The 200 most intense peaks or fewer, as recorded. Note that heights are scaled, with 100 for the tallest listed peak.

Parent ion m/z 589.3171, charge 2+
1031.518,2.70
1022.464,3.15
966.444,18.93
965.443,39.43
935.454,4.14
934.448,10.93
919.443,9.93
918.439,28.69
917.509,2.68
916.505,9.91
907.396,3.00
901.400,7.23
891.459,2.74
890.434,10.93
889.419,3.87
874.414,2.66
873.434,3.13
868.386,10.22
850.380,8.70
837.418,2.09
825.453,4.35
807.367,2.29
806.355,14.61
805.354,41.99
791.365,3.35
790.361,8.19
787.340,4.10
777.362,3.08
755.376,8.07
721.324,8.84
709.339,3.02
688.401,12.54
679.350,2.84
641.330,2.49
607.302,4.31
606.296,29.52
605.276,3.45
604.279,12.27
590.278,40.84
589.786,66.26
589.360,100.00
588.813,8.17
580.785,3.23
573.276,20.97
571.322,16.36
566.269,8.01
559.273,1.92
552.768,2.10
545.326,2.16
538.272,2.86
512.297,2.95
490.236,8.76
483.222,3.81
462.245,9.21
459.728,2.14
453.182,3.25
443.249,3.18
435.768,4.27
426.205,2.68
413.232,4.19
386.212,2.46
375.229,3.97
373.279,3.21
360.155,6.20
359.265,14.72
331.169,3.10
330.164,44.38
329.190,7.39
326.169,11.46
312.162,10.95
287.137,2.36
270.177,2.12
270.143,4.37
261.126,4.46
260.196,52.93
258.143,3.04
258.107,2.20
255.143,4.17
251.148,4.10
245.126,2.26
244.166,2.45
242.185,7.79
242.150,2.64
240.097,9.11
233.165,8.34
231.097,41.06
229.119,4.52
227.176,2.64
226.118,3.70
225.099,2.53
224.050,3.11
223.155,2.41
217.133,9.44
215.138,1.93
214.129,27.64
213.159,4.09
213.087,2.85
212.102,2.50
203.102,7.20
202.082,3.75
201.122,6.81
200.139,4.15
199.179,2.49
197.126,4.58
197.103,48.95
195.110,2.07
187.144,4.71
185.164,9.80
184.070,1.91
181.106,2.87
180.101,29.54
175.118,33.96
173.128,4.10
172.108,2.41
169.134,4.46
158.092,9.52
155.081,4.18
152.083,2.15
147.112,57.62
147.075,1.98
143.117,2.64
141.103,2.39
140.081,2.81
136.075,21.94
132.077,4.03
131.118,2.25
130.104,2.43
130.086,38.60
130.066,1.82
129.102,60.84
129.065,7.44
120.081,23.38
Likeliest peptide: [Gln->pyro-Glu]-QQLHNSNIIK
Estimated probability: 0.99
Could also be: n/a
Chemical formula: C51H84N16O16 | Theoretical neutral mass: 1176.6251 Da | Share of listed intensity explained: 28% | Backbone bonds with an ion: 7 of 9 | Protein's organism: Mus musculus
Fragment assignments: 129.10 -> y1-H2O, 130.09 -> y1-NH3, 130.10 -> y1-H2O 13C, 147.11 -> y1, 212.10 -> a2, 240.10 -> b2, 242.19 -> y2-H2O, 260.20 -> y2, 373.28 -> y3, 413.23 -> y7(2+), 453.18 -> int. HNSN, 459.73 -> b8(2+), 462.25 -> a4, 490.24 -> b4, 604.28 -> b5, 688.40 -> y6, 777.36 -> a7, 787.34 -> b7-H2O, 805.35 -> b7, 806.36 -> b7 13C, 825.45 -> y7, 918.44 -> b8, 919.44 -> b8 13C, 1031.52 -> b9
Probably mixed in: GRPFDYNGPR, charge 2, m/z 589.79; its peaks: 175.12 -> y1, 214.13 -> b2, 329.19 -> y3, 573.28 -> b5, 606.30 -> y5, 721.32 -> y6, 850.38 -> b7, 868.39 -> y7, 907.40 -> b8, 965.44 -> y8

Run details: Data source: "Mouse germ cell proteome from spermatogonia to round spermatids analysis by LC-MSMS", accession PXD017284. Sampled organism(s): Mus musculus. Sample conditions: material: male germ cells; fraction: fraction 3. Digestion: trypsin. Instrument: Q Exactive HF; fragmentation: HCD.